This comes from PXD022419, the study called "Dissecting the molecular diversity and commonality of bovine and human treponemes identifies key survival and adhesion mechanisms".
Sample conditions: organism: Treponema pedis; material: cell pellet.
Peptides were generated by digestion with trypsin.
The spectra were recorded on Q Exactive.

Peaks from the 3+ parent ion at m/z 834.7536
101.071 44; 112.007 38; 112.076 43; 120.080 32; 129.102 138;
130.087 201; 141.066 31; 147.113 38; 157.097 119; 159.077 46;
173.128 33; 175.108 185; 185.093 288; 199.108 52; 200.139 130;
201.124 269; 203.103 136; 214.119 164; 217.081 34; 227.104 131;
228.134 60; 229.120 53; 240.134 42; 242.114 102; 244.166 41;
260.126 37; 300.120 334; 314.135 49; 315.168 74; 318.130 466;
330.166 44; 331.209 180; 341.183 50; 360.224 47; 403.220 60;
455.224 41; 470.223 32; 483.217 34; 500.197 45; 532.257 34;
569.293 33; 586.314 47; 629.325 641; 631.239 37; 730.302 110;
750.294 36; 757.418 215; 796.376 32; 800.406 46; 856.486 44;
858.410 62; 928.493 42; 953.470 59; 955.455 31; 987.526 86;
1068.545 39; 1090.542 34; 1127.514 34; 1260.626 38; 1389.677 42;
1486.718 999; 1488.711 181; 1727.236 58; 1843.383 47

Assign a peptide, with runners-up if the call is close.
TTDITGTVNLPEGTDMVKPGDNVK [0.99]

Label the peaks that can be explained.
129.10: y1-H2O, 130.09: y1-NH3, 141.07: TG-H2O internal, 147.11: y1, 159.08: TG internal, 173.13: TV-CO internal, 175.11: a2, 185.09: b2-H2O, 199.11: PE-CO internal, 200.14: NL-CO internal, 201.12: TV internal, 203.10: b2, 214.12: VN internal, 217.08: TD internal, 227.10: PE internal, 228.13: NL internal, 229.12: DI internal, 242.11: TGT-H2O internal, 260.13: TGT internal, 300.12: b3-H2O, 315.17: y6^2, 318.13: b3, 330.17: TDI internal, 360.22: y3, 483.22: PGDNV internal, 500.20: PEGTD internal, 532.26: b5, 629.33: y6, 631.24: PEGTDM internal, 757.42: y7, 800.41: y15^2, 856.49: y8, 987.53: y9, 1260.63: y12, 1389.68: y13, 1486.72: y14

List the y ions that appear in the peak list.
y1, y3, y6, y7, y8, y9, y12, y13, y14 and y15.

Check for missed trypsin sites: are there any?
None were missed.

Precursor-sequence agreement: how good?
The m/z should be 834.7513 in theory, so the error is +2.8 ppm.

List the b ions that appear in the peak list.
b2, b3 and b5.